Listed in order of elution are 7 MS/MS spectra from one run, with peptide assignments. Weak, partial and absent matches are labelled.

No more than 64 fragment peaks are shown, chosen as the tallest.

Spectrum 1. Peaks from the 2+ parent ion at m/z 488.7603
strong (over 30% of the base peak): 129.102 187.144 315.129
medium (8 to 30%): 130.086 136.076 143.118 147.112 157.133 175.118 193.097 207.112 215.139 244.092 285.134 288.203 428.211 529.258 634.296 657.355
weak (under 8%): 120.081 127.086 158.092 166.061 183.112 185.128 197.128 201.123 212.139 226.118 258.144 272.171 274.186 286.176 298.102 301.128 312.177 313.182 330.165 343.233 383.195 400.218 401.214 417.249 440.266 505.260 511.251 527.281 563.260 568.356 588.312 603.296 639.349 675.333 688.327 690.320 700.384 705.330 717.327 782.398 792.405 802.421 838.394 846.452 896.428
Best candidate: KATEEELR with an M+1 precursor - low
Assignments: 175.118 y1; 288.203 y2; 417.249 y3; 675.333 y5; 688.327 b6; 158.092 y1-17; 400.218 y3-17; 529.258 y4-17; 183.112 b2-17

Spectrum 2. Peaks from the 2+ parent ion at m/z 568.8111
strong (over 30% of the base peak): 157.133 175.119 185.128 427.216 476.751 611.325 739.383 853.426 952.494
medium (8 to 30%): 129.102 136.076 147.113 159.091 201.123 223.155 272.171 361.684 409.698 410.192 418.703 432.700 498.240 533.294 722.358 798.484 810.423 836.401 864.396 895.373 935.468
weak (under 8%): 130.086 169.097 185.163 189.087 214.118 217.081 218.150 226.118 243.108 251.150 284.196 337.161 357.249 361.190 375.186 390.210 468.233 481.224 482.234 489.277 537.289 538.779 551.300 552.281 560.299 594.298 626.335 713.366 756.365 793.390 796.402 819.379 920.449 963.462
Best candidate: ALVNQLH(+57.02)ER - medium or ALVNQLHE(+57.02)R - very low
These differ only in where the modification sits.
Assignments (best match): 175.119 y1; 498.240 y3; 611.325 y4; 739.383 y5; 853.426 y6; 427.216 y6(2+); 952.494 y7; 476.751 y7(2+); 533.294 y8(2+); 185.128 b2; 284.196 b3; 594.298 y4-17; 722.358 y5-17; 361.190 y5-18(2+); 361.684 y5-17(2+); 836.401 y6-17; 418.703 y6-17(2+); 935.468 y7-17; 468.233 y7-17(2+); 157.133 a2; 560.299 parent-17(2+); 214.118 internal VN; 243.108 internal NQ

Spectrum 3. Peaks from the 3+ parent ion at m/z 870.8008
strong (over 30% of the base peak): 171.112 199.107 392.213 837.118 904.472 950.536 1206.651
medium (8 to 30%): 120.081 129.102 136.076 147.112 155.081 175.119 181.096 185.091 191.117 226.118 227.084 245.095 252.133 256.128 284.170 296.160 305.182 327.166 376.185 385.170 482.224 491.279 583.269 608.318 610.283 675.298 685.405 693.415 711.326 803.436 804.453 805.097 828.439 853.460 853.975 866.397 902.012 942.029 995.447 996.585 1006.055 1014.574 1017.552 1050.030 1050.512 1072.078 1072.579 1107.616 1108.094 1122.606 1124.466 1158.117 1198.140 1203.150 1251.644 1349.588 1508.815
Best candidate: TPPTADQPPPRPAAPVLPTNTVSSAK - high
Formula: C115H188N32O37
Monoisotopic mass: 2609.3813 Da
Precursor mass error: -0.3 ppm
Assignments: 147.112 y1; 305.182 y3; 392.213 y4; 491.279 y5; 904.472 y9; 1017.552 y10; 902.012 y18(2+); 950.536 y19(2+); 1014.574 y20(2+); 1072.078 y21(2+); 1158.117 y23(2+); 1206.651 y24(2+); 837.118 y25(3+); 199.107 b2; 296.160 b3; 583.269 b6; 711.326 b7; 853.975 b17(2+); 129.102 y1-18; 942.029 y19-17(2+); 1006.055 y20-17(2+); 1198.140 y24-17(2+); 181.096 b2-18; 171.112 a2; 226.118 internal QP; 385.170 internal PTAD; 482.224 internal PPTAD; 610.283 internal PPTADQ; 1072.579 y21(2+)+i

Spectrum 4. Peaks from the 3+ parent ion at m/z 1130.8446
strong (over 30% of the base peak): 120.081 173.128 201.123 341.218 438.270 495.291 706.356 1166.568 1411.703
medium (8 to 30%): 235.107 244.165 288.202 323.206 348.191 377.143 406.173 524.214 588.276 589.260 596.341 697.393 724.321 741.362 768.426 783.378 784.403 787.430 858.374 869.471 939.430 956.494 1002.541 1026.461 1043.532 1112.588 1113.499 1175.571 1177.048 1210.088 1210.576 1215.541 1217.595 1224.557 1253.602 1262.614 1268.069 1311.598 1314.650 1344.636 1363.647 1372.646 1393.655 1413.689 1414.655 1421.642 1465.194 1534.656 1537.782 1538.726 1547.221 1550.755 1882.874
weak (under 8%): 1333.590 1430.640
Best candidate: TVFSNGYSSPSMRPDVSS(+79.97)PPSSSSTATTGPPPK - low or TVFSNGYSSPSMRPDVS(+79.97)SPPSSSSTATTGPPPK - very low or TVFSNGYSSPS(+79.97)MRPDVSSPPSSSSTATTGPPPK - very low
These differ only in where the modification sits.
Assignments (best match): 244.165 y2; 341.218 y3; 438.270 y4; 495.291 y5; 596.341 y6; 697.393 y7; 768.426 y8; 869.471 y9; 956.494 y10; 1043.532 y11; 1217.595 y13; 1314.650 y14; 1411.703 y15; 706.356 y15(2+); 1224.557 y24(2+); 1268.069 y25(2+); 1311.598 y26(2+); 1421.642 y28(2+); 201.123 b2; 348.191 b3; 323.206 y3-18; 1175.571 y24-98(2+); 1215.541 y24-18(2+); 1372.646 y28-98(2+); 588.276 b6-18; 589.260 b6-17; 173.128 a2; 235.107 internal FS; 406.173 internal FSNG; 120.081 immonium F

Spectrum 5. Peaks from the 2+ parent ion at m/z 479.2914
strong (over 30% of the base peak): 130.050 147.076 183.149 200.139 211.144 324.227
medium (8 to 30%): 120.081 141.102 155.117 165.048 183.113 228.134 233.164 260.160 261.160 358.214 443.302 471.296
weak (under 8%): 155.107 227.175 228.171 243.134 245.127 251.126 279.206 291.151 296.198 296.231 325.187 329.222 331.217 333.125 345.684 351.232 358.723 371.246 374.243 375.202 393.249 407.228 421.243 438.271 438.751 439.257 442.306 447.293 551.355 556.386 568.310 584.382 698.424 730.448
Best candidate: NIPLLFLQ - high
Formula: C47H76N10O11
Monoisotopic mass: 956.5695 Da
Precursor mass error: -1.3 ppm
Assignments: 147.076 y1; 260.160 y2; 407.228 y3; 730.448 y6; 228.134 b2; 325.187 b3; 438.271 b4; 551.355 b5; 698.424 b6; 130.050 y1-17; 243.134 y2-17; 421.243 b4-17; 200.139 a2; 183.149 internal IP-28; 211.144 internal IP; 227.175 internal LL; 233.164 internal LF-28; 261.160 internal LF; 324.227 internal IPL; 374.243 internal LLF; 471.296 internal PLLF; 584.382 internal PLLFL; 120.081 immonium F

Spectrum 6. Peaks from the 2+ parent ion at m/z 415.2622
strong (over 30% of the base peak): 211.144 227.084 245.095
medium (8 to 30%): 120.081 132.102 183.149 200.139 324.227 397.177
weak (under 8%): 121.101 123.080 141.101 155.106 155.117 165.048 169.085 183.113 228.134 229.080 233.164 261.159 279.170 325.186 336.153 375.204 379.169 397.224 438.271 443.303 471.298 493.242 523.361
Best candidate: NIPLLFL - medium
Assignments: 132.102 y1; 279.170 y2; 228.134 b2; 325.186 b3; 438.271 b4; 261.159 y2-18; 200.139 a2; 324.227 internal IPL; 471.298 internal PLLF; 120.081 immonium F

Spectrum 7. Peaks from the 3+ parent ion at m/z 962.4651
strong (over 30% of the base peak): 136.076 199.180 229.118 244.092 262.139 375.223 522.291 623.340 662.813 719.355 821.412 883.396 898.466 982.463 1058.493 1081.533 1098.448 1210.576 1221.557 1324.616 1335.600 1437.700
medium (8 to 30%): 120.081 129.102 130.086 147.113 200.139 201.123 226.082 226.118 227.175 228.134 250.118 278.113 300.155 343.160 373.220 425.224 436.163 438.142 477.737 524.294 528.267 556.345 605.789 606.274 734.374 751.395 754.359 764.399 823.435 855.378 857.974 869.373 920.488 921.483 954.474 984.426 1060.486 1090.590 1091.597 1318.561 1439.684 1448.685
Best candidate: LLDSMH(+57.02)EVVENLLNYC(+57.02)FQTFLDK - low or LLDSM(+57.02)HEVVENLLNYC(+57.02)FQTFLDK - very low or LLD(+57.02)SMHEVVENLLNYC(+57.02)FQTFLDK - very low
These differ only in where the modification sits.
Assignments (best match): 147.113 y1; 262.139 y2; 375.223 y3; 522.291 y4; 623.340 y5; 751.395 y6; 898.466 y7; 1058.493 y8; 1221.557 y9; 1335.600 y10; 1448.685 y11; 227.175 b2; 754.359 b6; 883.396 b7; 982.463 b8; 1081.533 b9; 1210.576 b10; 605.789 b10(2+); 1324.616 b11; 662.813 b11(2+); 1437.700 b12; 719.355 b12(2+); 129.102 y1-18; 130.086 y1-17; 734.374 y6-17; 199.180 a2; 954.474 a8; 200.139 internal NL-28; 201.123 internal LD-28; 226.082 internal EN-18; 228.134 internal NL; 229.118 internal LD; 244.092 internal EN; 250.118 internal NY-28; 278.113 internal NY; 343.160 internal VEN; 436.163 internal C(+57.02)FQ; 438.142 internal NYC(+57.02); 120.081 immonium F; 136.076 immonium Y

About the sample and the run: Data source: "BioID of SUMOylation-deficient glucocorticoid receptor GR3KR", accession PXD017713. Source species: Homo sapiens. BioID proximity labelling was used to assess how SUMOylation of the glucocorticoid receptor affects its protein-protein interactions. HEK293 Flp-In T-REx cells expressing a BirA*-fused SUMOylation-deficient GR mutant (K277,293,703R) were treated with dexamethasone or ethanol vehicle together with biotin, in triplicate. Conditions of this sample: strain: Flp-In 293 T-REx; material: cells; genotype: BirA*-GR3KR SUMOylation-deficient glucocorticoid receptor (K277,293,703R), tetracycline-inducible; treatment: dexamethasone; time: 6 h; extract: Strep-Tactin biotin pull-down. Protease for the digest: trypsin. Measured on LTQ Orbitrap Elite (HCD).